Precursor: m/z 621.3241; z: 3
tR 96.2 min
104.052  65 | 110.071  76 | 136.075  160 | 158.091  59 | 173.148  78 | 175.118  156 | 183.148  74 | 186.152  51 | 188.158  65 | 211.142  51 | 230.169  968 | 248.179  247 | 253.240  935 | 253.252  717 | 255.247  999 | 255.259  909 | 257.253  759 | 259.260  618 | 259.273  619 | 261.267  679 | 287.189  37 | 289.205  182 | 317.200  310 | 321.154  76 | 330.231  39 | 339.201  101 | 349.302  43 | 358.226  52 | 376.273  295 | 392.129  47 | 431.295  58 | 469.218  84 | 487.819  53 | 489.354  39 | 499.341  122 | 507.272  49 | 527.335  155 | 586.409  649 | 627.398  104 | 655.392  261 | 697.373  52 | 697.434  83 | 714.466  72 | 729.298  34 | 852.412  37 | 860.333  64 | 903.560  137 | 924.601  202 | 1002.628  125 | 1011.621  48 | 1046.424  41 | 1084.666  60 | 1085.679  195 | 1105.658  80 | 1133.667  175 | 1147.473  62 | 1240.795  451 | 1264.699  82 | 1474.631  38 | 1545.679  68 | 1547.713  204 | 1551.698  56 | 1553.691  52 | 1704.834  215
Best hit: (+229.16)-QK(+229.16)TSVMMEMYR, probability 90%
Mods: a TMT 6/10/11-plex tag on the N-terminus and a TMT 6/10/11-plex tag on K2
Calculated mass: 1860.9666 Da
Error: -8.6 ppm
Intensity explained: 18%
Bonds covered: 9 of 10
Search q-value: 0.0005
Neutral mass: 1860.950 Da
Residues whose order the peaks leave open: M9-Y10
Matched peaks: y1+ (175.12) | y3+ (469.22) | y5+ (729.30) | y6+ (860.33) | y8+ (1046.42) | y9+ (1147.47) | b1+ (358.23) | b4+ (903.56) | b5+ (1002.63) | b6+ (1133.67) | b7+ (1264.70) | b8++ (697.37) | y1-NH3+ (158.09) | y2-NH3+ (321.15) | a1+ (330.23) | immonium M (104.05) | immonium Y (136.08) | intact tag (230.17)

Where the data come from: The sample under study is from Mytilus galloprovincialis. Protease: trypsin. For these measurements the instrument was LTQ Orbitrap Elite.